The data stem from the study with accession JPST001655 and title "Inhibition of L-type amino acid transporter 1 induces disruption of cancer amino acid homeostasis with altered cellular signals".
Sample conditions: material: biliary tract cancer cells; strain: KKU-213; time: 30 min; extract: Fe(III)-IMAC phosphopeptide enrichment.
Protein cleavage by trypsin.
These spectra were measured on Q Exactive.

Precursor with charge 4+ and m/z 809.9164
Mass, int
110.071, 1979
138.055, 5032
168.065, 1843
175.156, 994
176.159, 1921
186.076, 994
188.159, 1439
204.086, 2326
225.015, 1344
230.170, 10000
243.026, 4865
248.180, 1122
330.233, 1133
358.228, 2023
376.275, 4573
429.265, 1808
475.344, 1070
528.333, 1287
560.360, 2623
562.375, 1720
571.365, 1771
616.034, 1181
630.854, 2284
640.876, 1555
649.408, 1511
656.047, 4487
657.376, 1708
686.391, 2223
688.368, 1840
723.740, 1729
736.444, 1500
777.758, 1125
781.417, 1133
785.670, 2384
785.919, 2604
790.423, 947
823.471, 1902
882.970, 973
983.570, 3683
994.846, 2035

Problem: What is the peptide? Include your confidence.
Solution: {"(tmt)-QAVEMK(tmt)NDK(tmt)S(ph)EEEQSSSSVK(tmt)": "probable", "(tmt)-QAVEMK(tmt)NDK(tmt)SEEEQS(ph)SSSVK(tmt)": "outside chance"}

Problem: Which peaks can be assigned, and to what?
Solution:
230.170	tag ion
330.233	a1
358.228	b1
376.275	y1
429.265	b2
475.344	y2
528.333	b3
562.375	y3
649.408	y4
657.376	b4
736.444	y5
823.471	y6
882.970	y12-H3PO4^2

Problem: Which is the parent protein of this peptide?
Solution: Heterogeneous nuclear ribonucleoproteins C1/C2 (HNRNPC, P07910), residues 224 to 243.

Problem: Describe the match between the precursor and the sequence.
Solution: A theoretical m/z of 809.9186 puts the error at -2.8 ppm.

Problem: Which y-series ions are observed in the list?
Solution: y1, y2, y3, y4, y5 and y6.

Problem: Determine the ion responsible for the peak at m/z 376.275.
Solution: The signal at m/z 376.275 is annotated y1: the last residue (K), charge 1+.